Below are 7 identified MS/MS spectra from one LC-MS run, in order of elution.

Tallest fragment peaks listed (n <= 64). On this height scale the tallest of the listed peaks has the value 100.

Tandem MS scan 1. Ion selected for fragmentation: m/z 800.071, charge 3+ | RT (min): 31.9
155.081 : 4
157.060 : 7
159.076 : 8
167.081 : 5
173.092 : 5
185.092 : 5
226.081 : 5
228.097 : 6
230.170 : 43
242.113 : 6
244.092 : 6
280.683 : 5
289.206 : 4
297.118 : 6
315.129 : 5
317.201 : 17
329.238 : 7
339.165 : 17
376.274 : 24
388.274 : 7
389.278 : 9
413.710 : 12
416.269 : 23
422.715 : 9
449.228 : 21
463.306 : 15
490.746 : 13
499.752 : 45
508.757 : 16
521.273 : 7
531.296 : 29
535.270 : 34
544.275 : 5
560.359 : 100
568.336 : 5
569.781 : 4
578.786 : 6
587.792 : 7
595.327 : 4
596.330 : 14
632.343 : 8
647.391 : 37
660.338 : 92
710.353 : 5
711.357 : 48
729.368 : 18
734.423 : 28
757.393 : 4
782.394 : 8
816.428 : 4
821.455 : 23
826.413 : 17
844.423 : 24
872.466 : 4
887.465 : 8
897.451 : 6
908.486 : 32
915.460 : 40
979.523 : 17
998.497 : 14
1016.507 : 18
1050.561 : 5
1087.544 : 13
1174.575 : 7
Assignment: (tmt)-VSDEPSATASSSAASSSSPSK(tmt)
P(correct): 99%
Close rivals: none found
PTMs: a TMT 6/10/11-plex tag on the N-terminus and a TMT 6/10/11-plex tag on K21
Monoisotopic mass: 2397.1913 Da
Share of listed intensity explained: 64%
Bonds covered: 19 of 20
Peaks accounted for:
376.274,y1
463.306,y2
560.359,y3
280.683,y3(2+)
647.391,y4
734.423,y5
821.455,y6
908.486,y7
979.523,y8
1050.561,y9
329.238,b1
416.269,b2
531.296,b3
660.338,b4
757.393,b5
844.423,b6
915.460,b7
1016.507,b8
1087.544,b9
1174.575,b10
826.413,b6-H2O
897.451,b7-H2O
998.497,b8-H2O
388.274,a2
632.343,a4
816.428,a6
887.465,a7
155.081,AT-H2O internal
159.076,SA internal
167.081,PS-H2O internal
173.092,AT internal
185.092,PS internal
230.170,tag ion

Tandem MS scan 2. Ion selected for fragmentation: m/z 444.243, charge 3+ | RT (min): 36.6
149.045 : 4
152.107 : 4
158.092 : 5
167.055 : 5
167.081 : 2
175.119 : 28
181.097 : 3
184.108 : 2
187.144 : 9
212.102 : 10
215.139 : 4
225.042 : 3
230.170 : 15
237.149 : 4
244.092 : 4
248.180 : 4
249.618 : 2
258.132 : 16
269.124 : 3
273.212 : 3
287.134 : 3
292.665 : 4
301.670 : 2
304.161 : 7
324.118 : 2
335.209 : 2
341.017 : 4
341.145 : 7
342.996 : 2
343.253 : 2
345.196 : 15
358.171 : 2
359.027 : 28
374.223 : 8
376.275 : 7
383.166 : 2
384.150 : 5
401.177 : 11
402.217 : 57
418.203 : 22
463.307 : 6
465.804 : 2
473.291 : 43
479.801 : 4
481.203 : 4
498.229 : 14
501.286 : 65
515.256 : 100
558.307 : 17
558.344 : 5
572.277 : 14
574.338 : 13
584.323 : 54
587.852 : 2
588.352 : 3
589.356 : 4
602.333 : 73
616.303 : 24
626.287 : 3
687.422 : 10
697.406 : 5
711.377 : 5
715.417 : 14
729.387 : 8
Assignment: (tmt)-DGVTLTPNER
P(correct): 99%
Close rivals: none found
PTMs: a TMT 6/10/11-plex tag on the N-terminus
Monoisotopic mass: 1329.7091 Da
Share of listed intensity explained: 80%
Bonds covered: 9 of 9
Peaks accounted for:
175.119,y1
304.161,y2
418.203,y3
515.256,y4
258.132,y4(2+)
616.303,y5
729.387,y6
345.196,b1
402.217,b2
501.286,b3
602.333,b4
715.417,b5
158.092,y1-NH3
287.134,y2-NH3
401.177,y3-NH3
498.229,y4-NH3
249.618,y4-NH3(2+)
711.377,y6-H2O
584.323,b4-H2O
697.406,b5-H2O
374.223,a2
473.291,a3
574.338,a4
687.422,a5
184.108,PN-CO internal
187.144,TL-CO internal
212.102,PN internal
215.139,TL internal
244.092,NE internal
341.145,PNE internal
230.170,tag ion

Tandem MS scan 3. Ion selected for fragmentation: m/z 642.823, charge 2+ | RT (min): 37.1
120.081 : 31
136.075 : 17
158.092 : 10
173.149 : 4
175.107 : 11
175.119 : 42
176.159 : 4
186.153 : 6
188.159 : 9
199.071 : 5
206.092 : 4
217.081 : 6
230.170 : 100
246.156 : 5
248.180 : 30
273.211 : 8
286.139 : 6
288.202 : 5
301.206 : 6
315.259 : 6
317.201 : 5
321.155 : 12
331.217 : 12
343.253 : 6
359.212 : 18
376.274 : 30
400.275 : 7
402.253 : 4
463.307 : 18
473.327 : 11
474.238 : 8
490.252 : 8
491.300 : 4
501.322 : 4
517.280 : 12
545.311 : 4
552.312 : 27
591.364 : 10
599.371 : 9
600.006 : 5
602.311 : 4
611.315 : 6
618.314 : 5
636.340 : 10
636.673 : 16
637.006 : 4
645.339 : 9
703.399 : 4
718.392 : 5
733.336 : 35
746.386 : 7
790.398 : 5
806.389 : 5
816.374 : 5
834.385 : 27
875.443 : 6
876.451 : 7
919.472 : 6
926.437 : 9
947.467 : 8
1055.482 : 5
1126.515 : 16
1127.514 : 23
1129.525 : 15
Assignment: (tmt)-EMQDTIYR
P(correct): 99%
Close rivals: none found
PTMs: a TMT 6/10/11-plex tag on the N-terminus
Monoisotopic mass: 1283.6383 Da
Share of listed intensity explained: 45%
Bonds covered: 7 of 7
Peaks accounted for:
175.119,y1
552.312,y4
926.437,y7
359.212,b1
490.252,b2
618.314,b3
733.336,b4
834.385,b5
947.467,b6
158.092,y1-NH3
321.155,y2-NH3
816.374,b5-H2O
331.217,a1
806.389,a5
919.472,a6
136.075,imm. Y
230.170,tag ion

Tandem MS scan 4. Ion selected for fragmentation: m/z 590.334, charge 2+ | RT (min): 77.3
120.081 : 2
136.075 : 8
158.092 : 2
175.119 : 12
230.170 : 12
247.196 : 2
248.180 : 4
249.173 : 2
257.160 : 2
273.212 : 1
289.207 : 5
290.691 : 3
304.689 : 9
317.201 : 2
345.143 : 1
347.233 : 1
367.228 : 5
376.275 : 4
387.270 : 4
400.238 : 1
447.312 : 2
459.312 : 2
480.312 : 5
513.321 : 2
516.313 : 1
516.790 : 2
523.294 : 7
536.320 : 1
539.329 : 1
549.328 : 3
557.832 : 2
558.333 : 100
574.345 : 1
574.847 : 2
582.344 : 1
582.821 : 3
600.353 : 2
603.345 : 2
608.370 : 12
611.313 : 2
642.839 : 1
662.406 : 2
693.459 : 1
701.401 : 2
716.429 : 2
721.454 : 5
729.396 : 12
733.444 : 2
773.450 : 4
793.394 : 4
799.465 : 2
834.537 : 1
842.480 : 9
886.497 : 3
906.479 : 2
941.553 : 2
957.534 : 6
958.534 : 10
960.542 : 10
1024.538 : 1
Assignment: (tmt)-SM(ox)LSELVR
P(correct): 90%
Close rivals: none found
PTMs: a TMT 6/10/11-plex tag on the N-terminus and oxidation on M2
Monoisotopic mass: 1178.6532 Da
Share of listed intensity explained: 58%
Bonds covered: 7 of 7
Peaks accounted for:
175.119,y1
387.270,y3
516.313,y4
603.345,y5
716.429,y6
317.201,b1
793.394,b5
906.479,b6
158.092,y1-NH3
257.160,y2-NH3
799.465,y7-CH4SO
400.238,b2-CH4SO
513.321,b3-CH4SO
600.353,b4-CH4SO
729.396,b5-CH4SO
842.480,b6-CH4SO
941.553,b7-CH4SO
289.207,a1
549.328,a3
558.333,p-CH4SO(2+)
230.170,tag ion

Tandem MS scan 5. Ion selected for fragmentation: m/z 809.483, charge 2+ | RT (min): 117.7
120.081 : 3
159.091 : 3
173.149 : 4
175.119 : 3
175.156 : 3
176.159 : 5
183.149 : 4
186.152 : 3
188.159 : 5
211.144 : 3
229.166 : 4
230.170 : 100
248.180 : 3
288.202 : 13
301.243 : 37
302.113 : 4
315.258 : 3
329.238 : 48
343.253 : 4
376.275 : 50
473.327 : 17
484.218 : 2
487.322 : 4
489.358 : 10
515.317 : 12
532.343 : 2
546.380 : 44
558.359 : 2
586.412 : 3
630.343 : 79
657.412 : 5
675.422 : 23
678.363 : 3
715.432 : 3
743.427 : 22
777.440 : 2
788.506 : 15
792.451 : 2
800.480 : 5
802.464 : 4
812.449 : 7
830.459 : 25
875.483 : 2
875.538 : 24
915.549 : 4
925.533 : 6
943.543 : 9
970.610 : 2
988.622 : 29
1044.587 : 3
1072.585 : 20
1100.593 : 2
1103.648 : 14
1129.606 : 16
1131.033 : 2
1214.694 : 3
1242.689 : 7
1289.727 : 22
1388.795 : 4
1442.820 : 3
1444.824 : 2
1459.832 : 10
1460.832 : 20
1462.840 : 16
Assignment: (tmt)-VWDLSLEGIK(tmt)
P(correct): 99%
Close rivals: none found
PTMs: a TMT 6/10/11-plex tag on the N-terminus and a TMT 6/10/11-plex tag on K10
Monoisotopic mass: 1616.9543 Da
Share of listed intensity explained: 81%
Bonds covered: 9 of 9
Peaks accounted for:
376.275,y1
489.358,y2
546.380,y3
675.422,y4
788.506,y5
875.538,y6
988.622,y7
1103.648,y8
1289.727,y9
329.238,b1
515.317,b2
630.343,b3
743.427,b4
830.459,b5
943.543,b6
1072.585,b7
1129.606,b8
1242.689,b9
657.412,y4-H2O
970.610,y7-H2O
812.449,b5-H2O
925.533,b6-H2O
301.243,a1
487.322,a2
715.432,a4
802.464,a5
915.549,a6
1044.587,a7
1214.694,a9
800.480,p-H2O(2+)
302.113,WD internal
159.091,imm. W
230.170,tag ion

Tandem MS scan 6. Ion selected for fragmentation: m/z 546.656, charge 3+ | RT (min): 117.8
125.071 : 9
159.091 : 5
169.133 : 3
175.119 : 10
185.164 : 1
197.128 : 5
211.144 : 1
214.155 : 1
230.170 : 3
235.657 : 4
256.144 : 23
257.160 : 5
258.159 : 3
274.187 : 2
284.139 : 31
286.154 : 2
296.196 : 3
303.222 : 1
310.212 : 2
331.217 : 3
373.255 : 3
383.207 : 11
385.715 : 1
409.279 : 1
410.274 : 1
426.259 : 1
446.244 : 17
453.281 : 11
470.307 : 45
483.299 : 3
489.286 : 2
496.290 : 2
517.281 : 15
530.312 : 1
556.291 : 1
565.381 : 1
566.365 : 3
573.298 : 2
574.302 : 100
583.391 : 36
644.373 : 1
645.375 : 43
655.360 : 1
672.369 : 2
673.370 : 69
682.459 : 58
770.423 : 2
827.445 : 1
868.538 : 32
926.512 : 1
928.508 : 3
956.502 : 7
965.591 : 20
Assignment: (tmt)-TDAGVPWVLPVVR
P(correct): 99%
Close rivals: none found
PTMs: a TMT 6/10/11-plex tag on the N-terminus
Monoisotopic mass: 1636.9504 Da
Share of listed intensity explained: 96%
Bonds covered: 12 of 12
Peaks accounted for:
175.119,y1
274.187,y2
373.255,y3
470.307,y4
235.657,y4(2+)
583.391,y5
682.459,y6
868.538,y7
965.591,y8
483.299,y8(2+)
331.217,b1
446.244,b2
517.281,b3
574.302,b4
673.370,b5
770.423,b6
956.502,b7
257.160,y2-NH3
453.281,y4-NH3
566.365,y5-NH3
426.259,y7-NH3(2+)
645.375,y12-H2O(2+)
556.291,b4-H2O
655.360,b5-H2O
303.222,a1
489.286,a3
928.508,a7
169.133,VP-CO internal
197.128,VP internal
211.144,LP internal
256.144,PW-CO internal
258.159,WV-CO internal
284.139,PW internal
286.154,WV internal
296.196,PVV internal
310.212,VLP internal
383.207,VPW internal
409.279,VLPV internal
496.290,PWVL internal
159.091,imm. W
230.170,tag ion

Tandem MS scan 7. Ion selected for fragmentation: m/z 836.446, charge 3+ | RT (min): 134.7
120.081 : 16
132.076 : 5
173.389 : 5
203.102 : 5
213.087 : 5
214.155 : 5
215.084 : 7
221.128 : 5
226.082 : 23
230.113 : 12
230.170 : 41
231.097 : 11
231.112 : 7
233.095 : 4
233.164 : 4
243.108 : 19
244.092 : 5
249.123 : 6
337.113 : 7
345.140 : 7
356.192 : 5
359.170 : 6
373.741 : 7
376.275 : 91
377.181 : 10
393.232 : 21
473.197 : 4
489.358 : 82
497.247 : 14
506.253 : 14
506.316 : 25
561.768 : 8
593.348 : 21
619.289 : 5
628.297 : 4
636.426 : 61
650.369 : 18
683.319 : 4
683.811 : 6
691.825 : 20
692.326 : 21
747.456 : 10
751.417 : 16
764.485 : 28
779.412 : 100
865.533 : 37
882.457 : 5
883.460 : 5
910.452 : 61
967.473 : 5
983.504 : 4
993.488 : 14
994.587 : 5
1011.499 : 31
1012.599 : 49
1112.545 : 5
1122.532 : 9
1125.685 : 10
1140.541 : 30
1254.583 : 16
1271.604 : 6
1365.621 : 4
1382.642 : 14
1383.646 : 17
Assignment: (tmt)-YLSGEMTENQIFTQFLK(tmt)
P(correct): 99%
Close rivals: none found
PTMs: a TMT 6/10/11-plex tag on the N-terminus and a TMT 6/10/11-plex tag on K17
Monoisotopic mass: 2506.3183 Da
Share of listed intensity explained: 88%
Bonds covered: 16 of 16
Peaks accounted for:
376.275,y1
489.358,y2
636.426,y3
764.485,y4
865.533,y5
1012.599,y6
1125.685,y7
393.232,b1
506.316,b2
593.348,b3
650.369,b4
779.412,b5
910.452,b6
1011.499,b7
1140.541,b8
1254.583,b9
1382.642,b10
747.456,y4-NH3
994.587,y6-H2O
993.488,b7-H2O
1122.532,b8-H2O
1365.621,b10-NH3
751.417,a5
882.457,a6
983.504,a7
1112.545,a8
203.102,TE-CO internal
213.087,TE-H2O internal
215.084,MT-H2O internal
221.128,FT-CO internal
226.082,EN-H2O internal
230.113,TQ internal
231.097,TE internal
231.112,FT-H2O internal
233.095,MT internal
243.108,NQ internal
244.092,EN internal
249.123,FT internal
345.140,TEN internal
356.192,NQI internal
359.170,FTQ-H2O internal
377.181,FTQ internal
473.197,TENQ internal
120.081,imm. F
230.170,tag ion
883.460,a6 iso1
1383.646,b10 iso1

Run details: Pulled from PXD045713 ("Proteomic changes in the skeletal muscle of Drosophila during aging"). The sample was taken from Drosophila melanogaster. Sample conditions: run type: fraction series; strain: w1118; material: thorax (skeletal muscle), male; mixed conditions: age 1 week and 8 weeks; fraction: 3. enzyme=trypsin. Data were collected with HCD fragmentation on Orbitrap Fusion.